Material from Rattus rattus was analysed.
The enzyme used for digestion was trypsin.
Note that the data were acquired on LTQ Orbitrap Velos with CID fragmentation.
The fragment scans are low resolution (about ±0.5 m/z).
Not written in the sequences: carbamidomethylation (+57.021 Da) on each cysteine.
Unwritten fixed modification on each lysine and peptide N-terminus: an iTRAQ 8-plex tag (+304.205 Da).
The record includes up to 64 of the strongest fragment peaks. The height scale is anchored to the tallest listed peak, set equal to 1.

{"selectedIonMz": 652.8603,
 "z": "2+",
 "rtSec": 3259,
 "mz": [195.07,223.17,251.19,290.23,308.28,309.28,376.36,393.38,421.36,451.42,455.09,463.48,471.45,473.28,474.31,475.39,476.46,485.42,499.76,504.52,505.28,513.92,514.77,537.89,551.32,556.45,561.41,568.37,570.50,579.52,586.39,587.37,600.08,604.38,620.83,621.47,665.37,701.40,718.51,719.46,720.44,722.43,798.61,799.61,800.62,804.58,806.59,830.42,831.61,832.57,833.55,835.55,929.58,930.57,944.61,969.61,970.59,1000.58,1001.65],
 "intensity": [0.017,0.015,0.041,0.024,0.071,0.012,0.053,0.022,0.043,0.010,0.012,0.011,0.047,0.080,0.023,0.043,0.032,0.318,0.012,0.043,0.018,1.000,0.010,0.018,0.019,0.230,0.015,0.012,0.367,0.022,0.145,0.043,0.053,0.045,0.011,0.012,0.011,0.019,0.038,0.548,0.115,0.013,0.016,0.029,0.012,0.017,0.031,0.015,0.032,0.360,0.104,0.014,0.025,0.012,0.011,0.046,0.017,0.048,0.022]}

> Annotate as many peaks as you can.
473.28: y4 | 929.58: y8 | 376.36: b1 | 475.39: b2 | 604.38: b3 | 719.46: b4 | 832.57: b5 | 969.61: b6 | 485.42: b6++ | 513.92: b7++ | 570.50: b8++ | 586.39: y5 or b3-H2O | 474.31: y4 isotope | 720.44: b4 isotope | 833.55: b5 isotope | 930.57: y8 isotope | 970.59: b6 isotope

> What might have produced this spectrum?
AVEDIHGLF - 99%

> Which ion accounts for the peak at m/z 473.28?
m/z 473.28 is identified as y4, representing the last 4 residues (HGLF), charge 1+.

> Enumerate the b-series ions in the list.
b1, b2, b3, b4, b5, b6, b7 and b8.